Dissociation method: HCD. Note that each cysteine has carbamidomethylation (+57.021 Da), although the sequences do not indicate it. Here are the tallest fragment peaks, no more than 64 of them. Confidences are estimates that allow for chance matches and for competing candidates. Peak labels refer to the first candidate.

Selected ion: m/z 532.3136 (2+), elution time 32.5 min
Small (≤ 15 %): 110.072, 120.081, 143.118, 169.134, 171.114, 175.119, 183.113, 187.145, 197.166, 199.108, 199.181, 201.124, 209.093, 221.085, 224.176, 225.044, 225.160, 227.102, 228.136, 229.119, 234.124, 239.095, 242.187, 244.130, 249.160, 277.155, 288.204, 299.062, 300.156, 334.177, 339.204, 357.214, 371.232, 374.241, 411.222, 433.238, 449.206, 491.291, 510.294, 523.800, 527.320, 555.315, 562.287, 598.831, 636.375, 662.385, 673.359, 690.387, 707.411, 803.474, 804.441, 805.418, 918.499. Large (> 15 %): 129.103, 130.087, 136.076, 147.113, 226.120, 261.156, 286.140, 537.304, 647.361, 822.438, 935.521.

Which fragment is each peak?
129.103 y1-H2O, 130.087 y1-NH3, 136.076 immonium Y, 143.118 AV-CO internal, 147.113 y1, 171.114 AV internal, 201.124 LD-CO internal, 224.176 b2-H2O, 225.160 b2-NH3, 228.136 LN internal, 229.119 LD internal, 242.187 b2, 244.130 y2-NH3, 249.160 YL-CO internal, 261.156 y2, 277.155 YL internal, 286.140 DAV internal, 300.156 LDA internal, 334.177 AVY internal, 339.204 b3-H2O, 357.214 b3, 374.241 y3, 411.222 b4-NH3, 449.206 DAVY internal, 510.294 b5-NH3, 523.800 parent-NH3++, 527.320 b5, 537.304 y4, 636.375 y5, 662.385 a6, 673.359 b6-NH3, 690.387 b6, 707.411 y6, 803.474 b7, 805.418 y7-NH3, 822.438 y7, 918.499 y8-NH3, 935.521 y8

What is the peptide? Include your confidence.
KLDAVYLNK
Reliability: 99%